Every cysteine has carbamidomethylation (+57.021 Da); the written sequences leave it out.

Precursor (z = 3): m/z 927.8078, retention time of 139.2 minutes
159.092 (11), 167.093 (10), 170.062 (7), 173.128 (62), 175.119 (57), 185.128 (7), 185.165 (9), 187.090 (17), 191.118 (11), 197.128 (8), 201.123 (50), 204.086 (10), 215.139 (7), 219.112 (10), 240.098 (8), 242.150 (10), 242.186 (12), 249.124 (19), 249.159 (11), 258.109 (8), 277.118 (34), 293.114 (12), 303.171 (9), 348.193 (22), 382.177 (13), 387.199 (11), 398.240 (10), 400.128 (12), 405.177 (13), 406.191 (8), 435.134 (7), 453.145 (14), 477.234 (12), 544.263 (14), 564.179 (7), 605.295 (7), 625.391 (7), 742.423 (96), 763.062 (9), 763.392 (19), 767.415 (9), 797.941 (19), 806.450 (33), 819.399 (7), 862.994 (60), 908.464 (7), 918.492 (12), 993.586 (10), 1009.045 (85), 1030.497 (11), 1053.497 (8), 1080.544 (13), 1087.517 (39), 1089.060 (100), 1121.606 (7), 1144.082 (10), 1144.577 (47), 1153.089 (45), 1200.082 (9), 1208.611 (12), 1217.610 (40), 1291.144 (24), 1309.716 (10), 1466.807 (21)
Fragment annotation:
m/z 173.128: a2
m/z 175.119: y1
m/z 201.123: b2
m/z 240.098: internal EQ-H2O
m/z 242.150: internal LQ
m/z 249.124: internal TF
m/z 258.109: internal EQ
m/z 277.118: internal FE
m/z 293.114: internal YE
m/z 348.193: b3
m/z 387.199: y3
m/z 405.177: internal FEQ
m/z 435.134: internal CYE-H2O
m/z 453.145: internal CYE
m/z 477.234: b4
m/z 605.295: b5
m/z 742.423: y12²⁺
m/z 767.415: y6-NH3
m/z 797.941: y13-NH3²⁺
m/z 806.450: y13²⁺
m/z 862.994: y14²⁺
m/z 993.586: y8-NH3
m/z 1009.045: y16²⁺
m/z 1080.544: y17-NH3²⁺
m/z 1089.060: y17²⁺
m/z 1144.082: y18-H2O²⁺
m/z 1144.577: y18-NH3²⁺
m/z 1153.089: y18²⁺
m/z 1208.611: y19-H2O²⁺
m/z 1217.610: y19²⁺
m/z 1291.144: y20²⁺
m/z 1466.807: y12-NH3
Proposed peptide: SLFEQCYELQPTFQLLLQRPDR
Confidence: very likely
Formula: C125H193N33O37S; Precursor error: +2.2 ppm; Intensity explained: 74%; Cleavages seen: 10 of 21; Observed mass: 2780.402 Da

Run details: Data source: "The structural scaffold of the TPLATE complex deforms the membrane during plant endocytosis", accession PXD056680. Derived from Arabidopsis thaliana. For digestion, trypsin was used.